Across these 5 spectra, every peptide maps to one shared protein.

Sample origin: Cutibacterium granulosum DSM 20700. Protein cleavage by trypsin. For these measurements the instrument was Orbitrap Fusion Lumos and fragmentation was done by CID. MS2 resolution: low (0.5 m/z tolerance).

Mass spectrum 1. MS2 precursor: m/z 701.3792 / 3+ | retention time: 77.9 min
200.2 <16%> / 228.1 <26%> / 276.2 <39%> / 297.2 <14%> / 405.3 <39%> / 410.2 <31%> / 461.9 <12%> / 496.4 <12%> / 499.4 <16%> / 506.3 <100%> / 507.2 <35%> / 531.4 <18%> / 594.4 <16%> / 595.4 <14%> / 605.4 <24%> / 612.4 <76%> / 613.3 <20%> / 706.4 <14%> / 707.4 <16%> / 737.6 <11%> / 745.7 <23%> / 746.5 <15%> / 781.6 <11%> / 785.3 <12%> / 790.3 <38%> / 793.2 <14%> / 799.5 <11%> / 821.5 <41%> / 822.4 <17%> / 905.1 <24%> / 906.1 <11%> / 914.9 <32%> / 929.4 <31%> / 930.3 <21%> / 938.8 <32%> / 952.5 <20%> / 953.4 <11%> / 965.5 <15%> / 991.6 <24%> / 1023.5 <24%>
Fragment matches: y2 276.2, y3 405.3, y4 506.3, y5 605.4, y6 706.4, y7 821.5, y8 952.5, y9 1023.5, y14++ 745.7, b2 228.1, b5 499.4, b6 612.4, b3-H2O 297.2, b4-H2O 410.2, b6-H2O 594.4, b10-NH3 991.6, b11-H2O++ 531.4, b18-H2O++ 905.1, a2 200.2, y4 isotope 507.2, b6 isotope 613.3, y7 isotope 822.4, y8 isotope 953.4
Rank 1: NISLAIPLVSAAMDTVTETR, very high

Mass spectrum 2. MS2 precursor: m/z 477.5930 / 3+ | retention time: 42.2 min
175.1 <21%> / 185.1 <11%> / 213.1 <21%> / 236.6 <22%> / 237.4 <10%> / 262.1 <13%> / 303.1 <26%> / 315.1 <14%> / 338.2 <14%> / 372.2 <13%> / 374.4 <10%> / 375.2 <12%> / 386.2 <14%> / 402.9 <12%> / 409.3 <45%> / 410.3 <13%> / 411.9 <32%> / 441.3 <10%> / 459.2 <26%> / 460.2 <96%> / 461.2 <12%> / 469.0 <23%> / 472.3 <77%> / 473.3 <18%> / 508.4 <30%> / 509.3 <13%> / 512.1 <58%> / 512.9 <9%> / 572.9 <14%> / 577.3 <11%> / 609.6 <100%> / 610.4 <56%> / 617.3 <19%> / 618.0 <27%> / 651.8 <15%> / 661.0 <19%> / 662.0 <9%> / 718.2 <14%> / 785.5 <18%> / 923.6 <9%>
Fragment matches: y1 175.1, y2 338.2, y3 409.3, y4 508.4, y7++ 411.9, b2 213.1, b9 923.6, b10++ 512.1, y7-H2O++ 402.9, a2 185.1, y11++ or b6 609.6, y3 isotope 410.3, y4 isotope 509.3
Rank 1: IVPEGIEGQVAYR, very high

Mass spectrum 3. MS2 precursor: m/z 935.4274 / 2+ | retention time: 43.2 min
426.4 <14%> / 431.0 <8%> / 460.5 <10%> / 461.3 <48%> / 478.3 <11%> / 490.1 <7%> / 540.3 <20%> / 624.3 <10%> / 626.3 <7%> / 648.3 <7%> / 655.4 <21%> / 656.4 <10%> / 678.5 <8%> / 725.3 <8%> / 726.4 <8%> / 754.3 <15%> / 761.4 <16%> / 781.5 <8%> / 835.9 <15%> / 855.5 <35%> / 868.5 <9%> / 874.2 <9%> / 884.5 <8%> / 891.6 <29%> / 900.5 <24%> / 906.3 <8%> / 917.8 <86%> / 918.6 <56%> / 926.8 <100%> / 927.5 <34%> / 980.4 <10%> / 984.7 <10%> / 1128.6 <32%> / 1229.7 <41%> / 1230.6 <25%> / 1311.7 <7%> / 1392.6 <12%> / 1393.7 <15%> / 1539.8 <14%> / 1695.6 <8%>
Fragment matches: y4 540.3, y5 655.4, y6 754.3, y7 855.5, y8 984.7, y10 1128.6, y11 1229.7, y12 1392.6, y13 1539.8, y14++ 835.9, b4 478.3, y13-H2O++ 761.4, b4-NH3 461.3, b5-NH3 624.3, b6-NH3 725.3, b7-H2O 781.5, b8-H2O 868.5, precursor-H2O++ 926.8, y5 isotope 656.4, y11 isotope 1230.6
Rank 1: QAMFYTGSETVDDLHR, very high

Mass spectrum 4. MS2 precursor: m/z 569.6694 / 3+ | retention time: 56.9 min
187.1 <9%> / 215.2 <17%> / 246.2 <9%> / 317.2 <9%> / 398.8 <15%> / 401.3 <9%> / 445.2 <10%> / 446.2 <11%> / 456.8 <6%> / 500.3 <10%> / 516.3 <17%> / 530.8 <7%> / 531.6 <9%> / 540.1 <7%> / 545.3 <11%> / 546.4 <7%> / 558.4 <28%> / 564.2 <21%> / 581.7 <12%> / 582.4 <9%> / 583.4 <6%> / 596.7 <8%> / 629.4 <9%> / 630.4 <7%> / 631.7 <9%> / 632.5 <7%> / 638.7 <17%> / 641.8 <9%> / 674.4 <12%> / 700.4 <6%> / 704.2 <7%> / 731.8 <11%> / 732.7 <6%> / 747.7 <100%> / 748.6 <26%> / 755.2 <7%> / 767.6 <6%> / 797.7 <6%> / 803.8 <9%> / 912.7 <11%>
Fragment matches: y2 246.2, y3 317.2, y4 445.2, y5 516.3, y6 629.4, y7 700.4, y8++ 401.3, y13++ 641.8, y16++ 755.2, b7 582.4, b12++ 540.1, b13++ 596.7, b16++ 731.8, b12-H2O++ 530.8
Rank 1: VVAGVGVPQVTAIAQAAR, very high

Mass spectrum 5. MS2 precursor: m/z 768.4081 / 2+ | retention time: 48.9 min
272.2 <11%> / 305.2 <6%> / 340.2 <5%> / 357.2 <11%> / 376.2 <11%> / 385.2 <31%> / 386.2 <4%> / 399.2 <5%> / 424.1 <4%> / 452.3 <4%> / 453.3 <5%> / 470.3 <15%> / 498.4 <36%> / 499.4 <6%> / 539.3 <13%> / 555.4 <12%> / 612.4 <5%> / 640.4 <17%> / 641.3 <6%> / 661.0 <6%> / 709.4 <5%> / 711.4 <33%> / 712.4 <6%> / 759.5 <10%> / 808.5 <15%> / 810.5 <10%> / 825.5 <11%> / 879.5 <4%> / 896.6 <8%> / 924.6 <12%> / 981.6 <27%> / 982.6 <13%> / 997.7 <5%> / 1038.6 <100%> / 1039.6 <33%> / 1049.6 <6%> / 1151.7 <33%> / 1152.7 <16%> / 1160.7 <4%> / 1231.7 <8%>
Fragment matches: y3 305.2, y4 376.2, y5 539.3, y6 640.4, y7 711.4, y8 810.5, y9 924.6, y10 981.6, y11 1038.6, y12 1151.7, b3 272.2, b4 385.2, b5 498.4, b6 555.4, b7 612.4, b9 825.5, b10 896.6, b11 997.7, b12 1160.7, b13 1231.7, b8-NH3 709.4, b9-NH3 808.5, b10-NH3 879.5, a4 357.2, a5 470.3, precursor-H2O++ 759.5, b4 isotope 386.2, b5 isotope 499.4, y6 isotope 641.3, y7 isotope 712.4, y10 isotope 982.6, y11 isotope 1039.6, y12 isotope 1152.7
Rank 1: GVDIIGGNVATYAGTK, very high

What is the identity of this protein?
Inosine-5'-monophosphate dehydrogenase (guaB, U1EX47).

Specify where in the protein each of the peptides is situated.
NISLAIPLVSAAMDTVTETR (43-62), GVDIIGGNVATYAGTK (277-292), VVAGVGVPQVTAIAQAAR (316-333), IVPEGIEGQVAYR (426-438), QAMFYTGSETVDDLHR (454-469).

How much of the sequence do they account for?
The coverage comes to 83 of 501 residues, or 17%.